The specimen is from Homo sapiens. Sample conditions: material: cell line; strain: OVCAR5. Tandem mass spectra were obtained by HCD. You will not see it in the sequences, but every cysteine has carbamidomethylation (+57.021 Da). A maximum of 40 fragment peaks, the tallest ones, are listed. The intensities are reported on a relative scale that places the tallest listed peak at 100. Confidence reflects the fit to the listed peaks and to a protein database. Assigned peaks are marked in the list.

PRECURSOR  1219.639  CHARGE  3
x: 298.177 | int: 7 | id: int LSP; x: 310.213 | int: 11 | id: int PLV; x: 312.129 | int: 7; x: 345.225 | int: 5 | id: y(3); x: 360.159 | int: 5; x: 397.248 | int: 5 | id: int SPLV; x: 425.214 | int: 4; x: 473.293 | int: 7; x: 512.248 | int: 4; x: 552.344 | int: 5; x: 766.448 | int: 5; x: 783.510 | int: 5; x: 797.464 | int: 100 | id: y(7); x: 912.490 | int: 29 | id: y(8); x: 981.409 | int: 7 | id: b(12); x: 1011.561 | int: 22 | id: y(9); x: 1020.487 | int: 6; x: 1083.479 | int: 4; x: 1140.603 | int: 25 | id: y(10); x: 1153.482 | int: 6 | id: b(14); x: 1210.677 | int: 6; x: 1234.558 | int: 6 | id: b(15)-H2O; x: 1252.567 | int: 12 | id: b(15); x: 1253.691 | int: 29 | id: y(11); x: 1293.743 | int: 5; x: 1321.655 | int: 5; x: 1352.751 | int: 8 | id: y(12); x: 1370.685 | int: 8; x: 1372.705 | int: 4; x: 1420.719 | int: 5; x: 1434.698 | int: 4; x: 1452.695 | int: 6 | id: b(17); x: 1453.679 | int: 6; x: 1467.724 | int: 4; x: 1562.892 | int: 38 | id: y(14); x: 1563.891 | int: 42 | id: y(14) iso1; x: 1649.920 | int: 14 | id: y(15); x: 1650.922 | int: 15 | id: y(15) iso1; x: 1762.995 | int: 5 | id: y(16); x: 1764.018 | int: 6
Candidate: GGYGGASGM[+15.9949]GGITAVTVNQSLLSPLVLEVDPNIQAVR
Match probability: 90%
PTMs: oxidation on M9
Chemical formula: C158H262N44O53S
Calculated monoisotopic mass: 3655.8880 Da
Protein match: Keratin, type II cytoskeletal 8 (KRT8, P05787)
Taxon: Homo sapiens
Observed mass: 3655.895 Da